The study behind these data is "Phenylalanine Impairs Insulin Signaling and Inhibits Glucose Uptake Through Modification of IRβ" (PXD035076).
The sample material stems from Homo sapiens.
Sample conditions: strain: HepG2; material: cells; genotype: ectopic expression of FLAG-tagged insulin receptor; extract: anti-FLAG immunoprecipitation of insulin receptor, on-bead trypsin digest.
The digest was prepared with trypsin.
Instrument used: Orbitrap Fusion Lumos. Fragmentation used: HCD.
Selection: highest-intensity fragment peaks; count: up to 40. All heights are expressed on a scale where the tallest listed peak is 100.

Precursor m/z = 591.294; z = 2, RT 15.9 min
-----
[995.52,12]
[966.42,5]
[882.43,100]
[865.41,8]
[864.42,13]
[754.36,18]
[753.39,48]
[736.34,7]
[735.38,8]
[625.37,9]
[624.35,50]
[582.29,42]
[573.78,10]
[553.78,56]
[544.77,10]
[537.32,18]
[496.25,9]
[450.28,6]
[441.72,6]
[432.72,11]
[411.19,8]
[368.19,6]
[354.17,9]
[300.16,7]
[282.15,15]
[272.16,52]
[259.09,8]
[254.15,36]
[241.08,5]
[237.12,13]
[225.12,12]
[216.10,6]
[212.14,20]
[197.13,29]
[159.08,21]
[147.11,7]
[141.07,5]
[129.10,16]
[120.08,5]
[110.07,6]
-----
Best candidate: E(+57.02)LEESSFRK
Chance of being right: 75%
Next best: (+57.02)-ELEESSFRK - 10%
Too few site-determining ions to place the modification firmly.
Measured neutral mass: 1180.573 Da
Assignments for the first candidate: 120.08 imm. F; 129.10 y1-H2O; 147.11 y1; 159.08 a1; 241.08 EE-H2O internal; 259.09 EE internal; 272.16 a2; 282.15 b2-H2O; 300.16 b2; 368.19 y6-H2O++; 411.19 b3-H2O; 432.72 y7-H2O++; 441.72 y7++; 450.28 y3; 537.32 y4; 582.29 precursor-H2O++; 624.35 y5; 735.38 y6-H2O; 753.39 y6; 864.42 y7-H2O; 865.41 y7-NH3; 882.43 y7; 995.52 y8